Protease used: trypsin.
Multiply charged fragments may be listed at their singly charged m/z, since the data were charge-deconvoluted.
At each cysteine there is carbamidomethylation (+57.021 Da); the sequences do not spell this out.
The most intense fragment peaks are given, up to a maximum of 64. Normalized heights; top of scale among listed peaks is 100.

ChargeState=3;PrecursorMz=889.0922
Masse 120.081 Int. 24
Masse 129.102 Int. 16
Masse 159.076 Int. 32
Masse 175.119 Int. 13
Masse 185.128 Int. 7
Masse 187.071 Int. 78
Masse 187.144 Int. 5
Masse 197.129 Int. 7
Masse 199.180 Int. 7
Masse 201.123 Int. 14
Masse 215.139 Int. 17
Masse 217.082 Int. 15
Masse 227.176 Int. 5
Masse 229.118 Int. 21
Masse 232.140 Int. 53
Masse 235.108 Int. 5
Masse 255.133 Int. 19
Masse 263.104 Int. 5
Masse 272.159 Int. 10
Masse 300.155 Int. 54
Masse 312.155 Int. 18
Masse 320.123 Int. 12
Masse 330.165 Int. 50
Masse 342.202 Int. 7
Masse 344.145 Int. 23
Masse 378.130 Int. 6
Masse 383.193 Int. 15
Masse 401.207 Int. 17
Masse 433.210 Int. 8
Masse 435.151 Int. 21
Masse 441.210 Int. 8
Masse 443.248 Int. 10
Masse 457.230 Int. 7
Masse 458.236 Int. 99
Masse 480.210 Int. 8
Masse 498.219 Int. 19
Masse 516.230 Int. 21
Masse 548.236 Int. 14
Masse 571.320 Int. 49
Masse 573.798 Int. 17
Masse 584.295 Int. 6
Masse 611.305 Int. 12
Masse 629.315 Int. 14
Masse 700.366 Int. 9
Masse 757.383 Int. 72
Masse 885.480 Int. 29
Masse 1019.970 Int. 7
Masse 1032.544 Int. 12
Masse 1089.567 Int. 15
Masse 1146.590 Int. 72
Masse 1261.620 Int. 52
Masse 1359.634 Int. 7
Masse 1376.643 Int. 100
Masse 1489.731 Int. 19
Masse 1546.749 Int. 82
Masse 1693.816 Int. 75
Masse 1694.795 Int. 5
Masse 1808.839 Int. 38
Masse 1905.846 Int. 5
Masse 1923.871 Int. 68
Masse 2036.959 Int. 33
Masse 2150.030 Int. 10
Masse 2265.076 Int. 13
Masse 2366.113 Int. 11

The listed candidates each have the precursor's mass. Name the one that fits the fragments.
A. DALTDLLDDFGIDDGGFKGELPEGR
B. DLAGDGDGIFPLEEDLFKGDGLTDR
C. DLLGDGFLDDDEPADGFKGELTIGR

A, DALTDLLDDFGIDDGGFKGELPEGR. b and y ions that find a matching peak: 27 for A, 4 for B and 4 for C.

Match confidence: 0.99
Peak identities: 1376.64 is y13, 458.24 is y4, 1546.75 is y15, 187.07 is b2, 1693.82 is y16, 1146.59 is y11, 757.38 is y7, 1923.87 is y18, 300.16 is b3, 232.14 is y2, 1261.62 is y12, 330.17 is internal LTD, 571.32 is y5, 1808.84 is y17, 2036.96 is y19, 159.08 is a2, 885.48 is y8, 120.08 is Imm-F, 344.15 is internal LDD, 435.15 is internal DDFG, 516.23 is b5, 229.12 is internal DL, 1489.73 is y14, 498.22 is b5-H2O, 312.16 is internal LTD-H2O, 401.21 is b4, 215.14 is internal LT, 573.80 is y11++, 217.08 is internal TD, 383.19 is b4-H2O, 1089.57 is y10, 201.12 is internal DL-CO, 629.32 is b6, 175.12 is y1, 2265.08 is y21, 1032.54 is y9, 611.31 is b6-H2O, 320.12 is internal DFG, 2366.11 is y22, 443.25 is internal LTDL, 272.16 is a3, 2150.03 is y20, 700.37 is y6, 433.21 is internal DFGI, 441.21 is y4-NH3, 197.13 is internal LT-H2O, 457.23 is internal DLLD, 342.20 is internal DLL, 185.13 is internal AL, 199.18 is internal LL-CO, 378.13 is internal DDF, 235.11 is internal DF-CO, 187.14 is internal LT-CO, 1905.85 is y18-H2O, 227.18 is internal LL, 263.10 is internal DF